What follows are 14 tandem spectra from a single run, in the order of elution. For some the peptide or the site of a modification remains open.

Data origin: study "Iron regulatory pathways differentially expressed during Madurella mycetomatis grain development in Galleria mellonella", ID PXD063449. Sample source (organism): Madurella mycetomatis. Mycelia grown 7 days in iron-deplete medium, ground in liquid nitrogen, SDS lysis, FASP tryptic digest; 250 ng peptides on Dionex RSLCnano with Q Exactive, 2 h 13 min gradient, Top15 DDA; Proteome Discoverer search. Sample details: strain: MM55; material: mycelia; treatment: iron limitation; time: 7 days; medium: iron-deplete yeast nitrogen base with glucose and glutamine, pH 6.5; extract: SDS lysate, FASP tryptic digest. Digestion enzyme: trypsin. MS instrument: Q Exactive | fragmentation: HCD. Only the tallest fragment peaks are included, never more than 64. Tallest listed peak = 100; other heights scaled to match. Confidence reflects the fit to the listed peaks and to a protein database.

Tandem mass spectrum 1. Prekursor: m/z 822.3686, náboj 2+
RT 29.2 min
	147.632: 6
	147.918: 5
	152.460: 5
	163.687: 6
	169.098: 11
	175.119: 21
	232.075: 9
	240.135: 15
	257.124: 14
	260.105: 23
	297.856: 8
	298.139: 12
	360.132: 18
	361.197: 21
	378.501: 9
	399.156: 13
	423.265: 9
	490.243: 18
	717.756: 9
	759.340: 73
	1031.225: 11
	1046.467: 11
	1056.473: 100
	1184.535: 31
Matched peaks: y9 at 1056.47; y6 at 759.34; y11 at 1184.54; b2 at 260.11; y1 at 175.12; y2 at 361.20; internal-C[Carbamidomethyl]AQ at 360.13; y3 at 490.24; internal-APA at 240.14; internal-AQG at 257.12; internal-PAE at 298.14; internal-AP at 169.10; internal-C[Carbamidomethyl]A at 232.08
What it could be:
1. VC[Carbamidomethyl]AQGAPAEPGDEWR as its M+1 isotope | 0.99
PTMs: carbamidomethylation on C2
Protein: E3 ubiquitin-protein ligase itt1 (MMYC01_200468, A0A175WH98)
Residues whose order the peaks leave open: V1-C2, A3-Q4, G5-A6, P7-E9, P10-D12

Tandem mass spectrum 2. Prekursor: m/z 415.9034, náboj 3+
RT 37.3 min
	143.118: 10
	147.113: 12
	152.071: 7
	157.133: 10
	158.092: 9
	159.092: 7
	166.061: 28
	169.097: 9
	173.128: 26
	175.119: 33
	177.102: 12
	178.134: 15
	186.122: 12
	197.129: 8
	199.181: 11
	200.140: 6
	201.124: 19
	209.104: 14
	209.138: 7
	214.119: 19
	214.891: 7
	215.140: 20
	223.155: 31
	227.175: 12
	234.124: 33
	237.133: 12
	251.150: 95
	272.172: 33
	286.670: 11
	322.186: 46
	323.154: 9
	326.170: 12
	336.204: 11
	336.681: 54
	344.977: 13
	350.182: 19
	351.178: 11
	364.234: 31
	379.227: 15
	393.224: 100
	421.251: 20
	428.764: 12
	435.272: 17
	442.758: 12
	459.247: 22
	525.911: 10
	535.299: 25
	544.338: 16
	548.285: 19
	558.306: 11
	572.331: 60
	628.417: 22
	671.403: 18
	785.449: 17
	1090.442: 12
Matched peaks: b7^2+ at 393.22; b2 at 251.15; b5 at 572.33; internal-HLA at 322.19; a2 at 223.16; b3 at 364.23; internal-HLAH at 459.25; y2-H2O at 215.14; b6 at 671.40; b4 at 435.27; b7 at 785.45; a5 at 544.34; b8^2+ at 442.76; internal-HVN at 351.18; b5^2+ at 286.67; b6^2+ at 336.20; b4-H2O^2+ at 209.14
What it could be:
1. LHLAHVNVELT | 0.99
PTMs: none
Protein: Adenosylhomocysteinase (MMYC01_200897, A0A175WGQ4)
Cleavage: one end was not made by the enzyme
Residues whose order the peaks leave open: L1-H2, E9-T11

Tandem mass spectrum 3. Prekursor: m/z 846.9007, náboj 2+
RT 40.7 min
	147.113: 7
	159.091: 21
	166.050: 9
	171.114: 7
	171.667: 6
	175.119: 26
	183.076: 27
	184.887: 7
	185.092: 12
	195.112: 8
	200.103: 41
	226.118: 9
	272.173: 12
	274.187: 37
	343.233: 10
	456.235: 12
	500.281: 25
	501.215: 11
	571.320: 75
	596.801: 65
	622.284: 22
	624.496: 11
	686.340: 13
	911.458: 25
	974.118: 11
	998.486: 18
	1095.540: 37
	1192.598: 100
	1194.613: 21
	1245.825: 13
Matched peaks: y11 at 1192.60; y5 at 571.32; y11^2+ at 596.80; b2 at 200.10; y10 at 1095.54; y2 at 274.19; b2-NH3 at 183.08; y1 at 175.12; y8 at 911.46; y4 at 500.28; internal-PPSPQD at 622.28; imm W at 159.09; y9 at 998.49; y6 at 686.34; y8^2+ at 456.24; internal-PS at 185.09; b4 at 501.22; internal-PQ at 226.12; internal-PP at 195.11
What it could be:
1. AQWDPPSPQDAPEVR | 0.99
PTMs: none
Protein: Puromycin N-acetyltransferase (MMYC01_203336, A0A175W9Y8)
Cleavage: one end was not made by the enzyme
Residues whose order the peaks leave open: A1-Q2, W3-D4, P8-Q9, P12-E13

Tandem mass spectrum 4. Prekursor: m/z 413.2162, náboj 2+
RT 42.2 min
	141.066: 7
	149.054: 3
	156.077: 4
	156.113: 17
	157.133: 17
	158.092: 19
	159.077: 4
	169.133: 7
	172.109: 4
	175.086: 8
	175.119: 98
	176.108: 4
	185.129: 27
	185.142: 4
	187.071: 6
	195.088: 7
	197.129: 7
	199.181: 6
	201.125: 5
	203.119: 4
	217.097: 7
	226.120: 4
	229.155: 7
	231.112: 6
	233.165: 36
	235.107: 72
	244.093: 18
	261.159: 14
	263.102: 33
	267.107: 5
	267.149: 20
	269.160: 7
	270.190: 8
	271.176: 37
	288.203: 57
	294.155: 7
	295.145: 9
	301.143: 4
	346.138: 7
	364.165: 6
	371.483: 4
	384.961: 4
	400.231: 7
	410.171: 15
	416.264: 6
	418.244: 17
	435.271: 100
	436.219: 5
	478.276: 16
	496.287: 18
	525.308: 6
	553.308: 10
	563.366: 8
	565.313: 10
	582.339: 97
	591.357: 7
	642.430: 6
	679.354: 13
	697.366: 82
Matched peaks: y3 at 435.27; y1 at 175.12; y4 at 582.34; y5 at 697.37; internal-DF-CO at 235.11; y2 at 288.20; y2-NH3 at 271.18; internal-FI-CO at 233.17; internal-DF at 263.10; internal-FF-CO at 267.15; y1-NH3 at 158.09; b3 at 244.09; y3-NH3 at 418.24; internal-DFF at 410.17; internal-FI at 261.16; y5-H2O at 679.35; y4-NH3 at 565.31; internal-FF at 295.15; y2-H2O at 270.19; internal-AD at 187.07; internal-AD-CO at 159.08
What it could be:
1. GADFFIR | 0.99
PTMs: none
Protein: Importin alpha re-exporter (MMYC01_202477, A0A175WC40)
Cleavage: one end was not made by the enzyme
Residues whose order the peaks leave open: G1-A2

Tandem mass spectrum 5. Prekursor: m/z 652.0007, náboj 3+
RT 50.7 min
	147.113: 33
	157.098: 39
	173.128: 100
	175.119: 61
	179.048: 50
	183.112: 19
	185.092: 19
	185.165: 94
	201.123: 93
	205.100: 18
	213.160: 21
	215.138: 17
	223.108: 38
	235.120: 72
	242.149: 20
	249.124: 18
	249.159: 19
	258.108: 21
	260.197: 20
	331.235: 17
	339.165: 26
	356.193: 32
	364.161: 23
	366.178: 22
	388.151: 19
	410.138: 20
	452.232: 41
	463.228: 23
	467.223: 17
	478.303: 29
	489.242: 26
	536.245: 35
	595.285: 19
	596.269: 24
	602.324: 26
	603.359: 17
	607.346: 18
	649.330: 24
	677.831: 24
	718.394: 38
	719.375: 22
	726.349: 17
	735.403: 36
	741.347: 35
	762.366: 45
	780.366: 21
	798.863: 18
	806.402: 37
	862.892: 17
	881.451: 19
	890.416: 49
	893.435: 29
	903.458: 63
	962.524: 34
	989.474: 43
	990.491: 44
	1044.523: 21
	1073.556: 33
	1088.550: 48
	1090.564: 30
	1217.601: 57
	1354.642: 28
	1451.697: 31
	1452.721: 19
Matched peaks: a2 at 173.13; b2 at 201.12; y1 at 175.12; y10 at 1217.60; y7 at 890.42; y9 at 1088.55; y6 at 762.37; y8 at 989.47; b7-H2O at 718.39; y12 at 1451.70; y11 at 1354.64; y4 at 489.24; y5 at 602.32; y11^2+ at 677.83; internal-PHE at 364.16; internal-PHEV at 463.23; internal-HEV at 366.18; b2-H2O at 183.11; y12^2+ at 726.35
What it could be:
1. VTTSLPHEVVQC[Carbamidomethyl]LENAR as its M+1 isotope | 0.99
PTMs: carbamidomethylation on C12
Protein: Pyridoxamine 5'-phosphate oxidase (MMYC01_203880, A0A175W9G3)
Residues whose order the peaks leave open: V1-T2, T3-L5, E14-A16

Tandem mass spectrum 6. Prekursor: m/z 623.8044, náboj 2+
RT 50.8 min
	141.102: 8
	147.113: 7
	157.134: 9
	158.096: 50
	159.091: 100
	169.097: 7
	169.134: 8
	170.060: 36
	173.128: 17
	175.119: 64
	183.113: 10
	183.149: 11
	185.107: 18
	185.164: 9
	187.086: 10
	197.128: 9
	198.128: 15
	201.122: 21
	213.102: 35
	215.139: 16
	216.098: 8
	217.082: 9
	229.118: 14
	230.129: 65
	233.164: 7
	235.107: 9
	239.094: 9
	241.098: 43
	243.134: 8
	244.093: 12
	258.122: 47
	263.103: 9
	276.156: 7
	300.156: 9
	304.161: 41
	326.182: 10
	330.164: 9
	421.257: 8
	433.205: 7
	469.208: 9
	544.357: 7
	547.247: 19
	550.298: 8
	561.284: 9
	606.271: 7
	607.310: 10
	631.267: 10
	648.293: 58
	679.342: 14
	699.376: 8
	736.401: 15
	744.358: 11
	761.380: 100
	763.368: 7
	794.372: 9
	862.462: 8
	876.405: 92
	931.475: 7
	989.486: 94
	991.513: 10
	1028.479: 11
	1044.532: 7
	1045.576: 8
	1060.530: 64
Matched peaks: y6 at 761.38; imm W at 159.09; y8 at 989.49; y7 at 876.41; a2 at 230.13; y1 at 175.12; y9 at 1060.53; y5 at 648.29; b2 at 258.12; y2 at 304.16; internal-LD-CO at 201.12; y4 at 547.25; internal-LT at 215.14; internal-LD at 229.12; internal-NE at 244.09; y6-NH3 at 744.36; y5-NH3 at 631.27; internal-LT-H2O at 197.13; internal-DLT at 330.16; internal-ALD at 300.16; internal-TN at 216.10; y3 at 433.21
What it could be:
1. WALDLTNEER | 0.99
PTMs: none
Protein: Elongation factor 1-alpha (MMYC01_207694, A0A175VWA8)
Cleavage: one end was not made by the enzyme
Residues whose order the peaks leave open: none

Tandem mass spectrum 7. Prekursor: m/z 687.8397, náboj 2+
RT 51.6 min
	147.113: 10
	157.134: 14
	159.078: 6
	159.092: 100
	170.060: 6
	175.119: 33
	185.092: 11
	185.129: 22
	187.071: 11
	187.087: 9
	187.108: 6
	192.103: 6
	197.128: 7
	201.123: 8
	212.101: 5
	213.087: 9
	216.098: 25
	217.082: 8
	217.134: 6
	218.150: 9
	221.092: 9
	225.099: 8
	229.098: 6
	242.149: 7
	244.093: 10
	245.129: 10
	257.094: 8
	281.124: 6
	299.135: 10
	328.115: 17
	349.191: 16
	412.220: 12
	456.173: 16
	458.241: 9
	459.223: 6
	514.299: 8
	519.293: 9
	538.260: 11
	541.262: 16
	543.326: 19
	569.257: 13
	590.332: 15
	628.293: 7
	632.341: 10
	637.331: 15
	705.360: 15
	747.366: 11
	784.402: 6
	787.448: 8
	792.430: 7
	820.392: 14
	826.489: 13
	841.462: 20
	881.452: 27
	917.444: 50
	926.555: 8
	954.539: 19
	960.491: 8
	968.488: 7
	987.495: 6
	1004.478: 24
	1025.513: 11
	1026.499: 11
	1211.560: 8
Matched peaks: imm W at 159.09; y9 at 917.44; y10 at 1004.48; b2 at 185.13; internal-PDD at 328.12; internal-PDDAG at 456.17; y3 at 349.19; y7 at 705.36; y6 at 590.33; y8 at 820.39; a2 at 157.13; internal-PDDAGI at 569.26; b10 at 1026.50; internal-DAG at 244.09; y1 at 147.11; y2 at 218.15; y5 at 519.29; b4 at 458.24; y2-NH3 at 201.12; internal-AGI at 242.15; y9^2+ at 459.22
What it could be:
1. IAWSPDDAGIMAK | 0.99
PTMs: none
Protein: Cofilin (MMYC01_201386, A0A175WC85)
Cleavage: one end was not made by the enzyme
Residues whose order the peaks leave open: I1-A2, G9-I10

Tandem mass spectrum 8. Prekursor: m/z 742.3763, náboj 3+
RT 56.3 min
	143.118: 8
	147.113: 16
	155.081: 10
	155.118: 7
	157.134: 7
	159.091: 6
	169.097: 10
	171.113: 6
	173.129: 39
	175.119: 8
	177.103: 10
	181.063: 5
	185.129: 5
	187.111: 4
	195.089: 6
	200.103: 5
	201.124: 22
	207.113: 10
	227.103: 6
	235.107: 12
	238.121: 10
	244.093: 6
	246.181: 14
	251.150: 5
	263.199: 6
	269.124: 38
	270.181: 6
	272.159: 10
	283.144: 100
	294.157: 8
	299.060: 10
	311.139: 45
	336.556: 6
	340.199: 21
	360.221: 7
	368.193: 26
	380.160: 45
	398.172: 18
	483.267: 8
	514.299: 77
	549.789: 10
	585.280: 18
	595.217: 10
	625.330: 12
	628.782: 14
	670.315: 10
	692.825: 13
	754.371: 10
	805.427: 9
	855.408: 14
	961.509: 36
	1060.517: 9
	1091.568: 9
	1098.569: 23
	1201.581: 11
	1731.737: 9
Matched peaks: a2 at 283.14; y5 at 514.30; b3-H2O at 380.16; b2 at 311.14; internal-SI-CO at 173.13; internal-PGN at 269.12; y9 at 961.51; internal-PGNV at 368.19; y10 at 1098.57; internal-SI at 201.12; b3 at 398.17; y1 at 147.11; y2 at 246.18; y6-NH3 at 625.33; internal-FS at 235.11; y10^2+ at 549.79; internal-PG at 155.08; internal-SIA at 272.16; internal-FS-CO at 207.11; y7 at 805.43; internal-VHG at 294.16; y3 at 360.22; internal-IA-CO at 157.13; internal-HG at 195.09; internal-IA at 185.13; internal-AAG at 200.10
What it could be:
1. YFSIAAGFGNVHGVYQPGNVK | 0.90
PTMs: none
Protein: Fructose-bisphosphate aldolase (MMYC01_201349, G0Z837)
Cleavage: one end was not made by the enzyme
Residues whose order the peaks leave open: Y1-F2, I4-V11, G13-V14, Y15-Q16, P17-G18

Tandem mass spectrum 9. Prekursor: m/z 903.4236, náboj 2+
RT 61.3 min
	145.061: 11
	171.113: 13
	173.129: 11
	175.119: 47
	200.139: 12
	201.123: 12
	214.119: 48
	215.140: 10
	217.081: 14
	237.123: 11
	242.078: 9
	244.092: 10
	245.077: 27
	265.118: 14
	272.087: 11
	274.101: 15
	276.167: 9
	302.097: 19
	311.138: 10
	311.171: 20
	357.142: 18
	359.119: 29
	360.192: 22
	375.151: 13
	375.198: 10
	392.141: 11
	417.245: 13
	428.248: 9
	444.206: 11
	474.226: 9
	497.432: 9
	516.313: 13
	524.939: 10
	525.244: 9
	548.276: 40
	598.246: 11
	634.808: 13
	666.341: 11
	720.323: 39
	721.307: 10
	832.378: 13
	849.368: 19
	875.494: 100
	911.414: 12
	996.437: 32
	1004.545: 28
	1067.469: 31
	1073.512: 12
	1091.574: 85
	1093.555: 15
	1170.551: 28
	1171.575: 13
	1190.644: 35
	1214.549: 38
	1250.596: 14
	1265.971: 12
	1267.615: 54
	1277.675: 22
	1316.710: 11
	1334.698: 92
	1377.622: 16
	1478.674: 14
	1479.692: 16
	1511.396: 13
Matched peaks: b2 at 214.12; y1 at 175.12; y5 at 548.28; y7 at 720.32; y11 at 1214.55; y9 at 996.44; y10 at 1067.47; y8 at 849.37; internal-EGD at 302.10; y12 at 1377.62; y13 at 1478.67; b4 at 428.25; y10-H2O^2+ at 525.24; y2 at 276.17
What it could be:
1. VNITYFAFEGDNSATR as its M+1 isotope | 0.90
PTMs: none
Protein: Ent-kaurene oxidase (MMYC01_210433, A0A175VNS5)
Residues whose order the peaks leave open: V1-N2, G10-D11, N12-A14

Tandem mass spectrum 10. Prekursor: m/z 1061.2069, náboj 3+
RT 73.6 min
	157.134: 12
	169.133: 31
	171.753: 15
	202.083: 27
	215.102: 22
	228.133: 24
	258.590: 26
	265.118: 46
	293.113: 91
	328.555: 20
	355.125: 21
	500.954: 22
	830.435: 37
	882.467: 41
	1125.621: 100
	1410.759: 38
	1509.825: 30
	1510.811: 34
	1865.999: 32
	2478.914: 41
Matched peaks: y10 at 1125.62; b2 at 293.11; a2 at 265.12; y13 at 1410.76; y7 at 830.44; y14 at 1509.83; internal-VQ at 228.13; internal-VD at 215.10
What it could be:
1. YEVQLEQGYDTFVVVDGLPVVNESQKPK as its M+1 isotope | 0.55
2. none of these | 0.45

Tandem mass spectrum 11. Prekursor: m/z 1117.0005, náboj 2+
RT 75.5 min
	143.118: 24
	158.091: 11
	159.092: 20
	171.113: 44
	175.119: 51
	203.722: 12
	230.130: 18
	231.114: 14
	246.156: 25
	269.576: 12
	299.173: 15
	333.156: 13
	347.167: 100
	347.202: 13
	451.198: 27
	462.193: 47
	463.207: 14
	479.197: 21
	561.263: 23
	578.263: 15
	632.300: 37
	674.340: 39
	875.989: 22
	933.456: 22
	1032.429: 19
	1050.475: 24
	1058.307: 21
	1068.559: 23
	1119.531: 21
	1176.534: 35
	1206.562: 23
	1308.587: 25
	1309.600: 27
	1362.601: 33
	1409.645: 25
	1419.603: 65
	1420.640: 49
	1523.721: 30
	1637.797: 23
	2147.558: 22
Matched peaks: y3 at 347.17; y1 at 175.12; y4 at 462.19; b2 at 171.11; y6 at 674.34; y10 at 1176.53; y12 at 1362.60; a2 at 143.12; y5 at 561.26; y8 at 933.46; y9 at 1119.53; imm W at 159.09; y1-NH3 at 158.09
What it could be:
1. AVVAGDGGWGGEGWC[Carbamidomethyl]VLVDGDR as its M+1 isotope | 0.90
PTMs: carbamidomethylation on C15
Protein: Acetate--CoA ligase [ADP-forming] II subunit alpha (MMYC01_204939, A0A175W1D3)
Residues whose order the peaks leave open: A1-V2, V3-G10, G11-E12, C15-V16, G20-D21

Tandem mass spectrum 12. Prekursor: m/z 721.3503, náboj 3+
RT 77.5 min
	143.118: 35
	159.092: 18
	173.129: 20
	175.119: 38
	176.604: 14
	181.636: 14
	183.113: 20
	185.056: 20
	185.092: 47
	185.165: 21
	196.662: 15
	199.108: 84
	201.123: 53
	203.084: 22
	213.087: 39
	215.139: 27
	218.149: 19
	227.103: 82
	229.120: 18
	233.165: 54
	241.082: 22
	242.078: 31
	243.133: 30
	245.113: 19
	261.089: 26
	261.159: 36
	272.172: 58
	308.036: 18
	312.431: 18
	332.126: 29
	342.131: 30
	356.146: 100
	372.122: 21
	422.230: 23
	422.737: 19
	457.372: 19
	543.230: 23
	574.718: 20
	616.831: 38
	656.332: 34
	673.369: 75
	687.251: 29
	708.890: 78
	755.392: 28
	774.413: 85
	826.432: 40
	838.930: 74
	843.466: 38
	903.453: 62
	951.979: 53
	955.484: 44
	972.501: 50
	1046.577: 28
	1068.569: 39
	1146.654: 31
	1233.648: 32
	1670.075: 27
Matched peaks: internal-PEE at 356.15; y13^2+ at 774.41; internal-PE-CO at 199.11; internal-PE at 227.10; y12^2+ at 708.89; y14^2+ at 838.93; y15^2+ at 903.45; y2 at 272.17; internal-LF-CO at 233.17; y16^2+ at 951.98; y8 at 972.50; internal-DP-CO at 185.09; y8-NH3 at 955.48; y7-NH3 at 826.43; y9-NH3 at 1068.57; internal-DP at 213.09; y10^2+ at 616.83; y1 at 175.12; y7 at 843.47; internal-LF at 261.16; y5-NH3 at 656.33; b3-H2O at 242.08; internal-DPE at 342.13; internal-LE at 243.13; internal-EMA at 332.13; y6-NH3 at 755.39; internal-LE-CO at 215.14; internal-EM at 261.09; y7^2+ at 422.23; internal-MA at 203.08
What it could be:
1. GSDPEEMALFLEAVNMRPR | 0.99
PTMs: none
Protein: Omega-hydroxypalmitate O-feruloyl transferase (MMYC01_204046, A0A175VTY6)
Cleavage: one end was not made by the enzyme
Residues whose order the peaks leave open: G1-D3, A8-L9, F10-L11, A13-R17

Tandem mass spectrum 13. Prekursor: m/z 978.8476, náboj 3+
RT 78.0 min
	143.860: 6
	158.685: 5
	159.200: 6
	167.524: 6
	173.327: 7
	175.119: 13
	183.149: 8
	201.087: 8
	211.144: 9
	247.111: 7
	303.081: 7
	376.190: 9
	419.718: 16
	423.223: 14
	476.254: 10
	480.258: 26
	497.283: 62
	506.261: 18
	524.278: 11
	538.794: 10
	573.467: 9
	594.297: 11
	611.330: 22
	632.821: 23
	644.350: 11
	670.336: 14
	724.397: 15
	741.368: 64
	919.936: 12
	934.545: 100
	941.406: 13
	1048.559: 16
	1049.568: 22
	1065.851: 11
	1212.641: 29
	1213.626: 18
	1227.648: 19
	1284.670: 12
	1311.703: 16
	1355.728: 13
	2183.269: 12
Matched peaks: y8 at 934.55; b7 at 741.37; y4 at 497.28; y10 at 1212.64; y4-NH3 at 480.26; b12^2+ at 632.82; y9 at 1049.57; y5 at 611.33; y23-H2O^2+ at 1227.65; b10 at 1048.56; y11 at 1311.70; b8^2+ at 419.72; b6 at 670.34; internal-PPID at 423.22; y1 at 175.12; y24-H2O^2+ at 1284.67; y5-NH3 at 594.30; internal-PI at 211.14; internal-PI-CO at 183.15
What it could be:
1. SLFNHAAPPIDTLSSAVYDPLLNPPQR as its M+1 isotope | 0.99
PTMs: none
Protein: L-lactate dehydrogenase (cytochrome) (MMYC01_203612, A0A175W9J5)
Residues whose order the peaks leave open: S1-A6, P9-I10, D11-T12, L13-A16, P20-L22, P24-Q26

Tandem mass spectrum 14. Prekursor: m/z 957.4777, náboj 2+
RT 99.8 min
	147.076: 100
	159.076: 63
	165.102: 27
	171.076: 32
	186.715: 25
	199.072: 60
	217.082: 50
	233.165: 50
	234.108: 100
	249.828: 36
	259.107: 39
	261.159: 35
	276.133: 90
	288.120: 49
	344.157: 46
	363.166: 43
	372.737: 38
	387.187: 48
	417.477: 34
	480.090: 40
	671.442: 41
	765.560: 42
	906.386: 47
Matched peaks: y2 at 234.11; y1 at 147.08; internal-FQ at 276.13; b2 at 159.08; internal-LF-CO at 233.17; y2-NH3 at 217.08; b3 at 288.12; b4 at 387.19; y3-H2O at 344.16; internal-FQS at 363.17; internal-LF at 261.16
What it could be:
1. TGEVLFDTSAASLIFQSQ | 0.90
PTMs: none
Protein: Probable alpha/beta-glucosidase agdC (MMYC01_206961, A0A175VXC6)
Cleavage: one end was not made by the enzyme
Residues whose order the peaks leave open: T1-G2, L5-Q16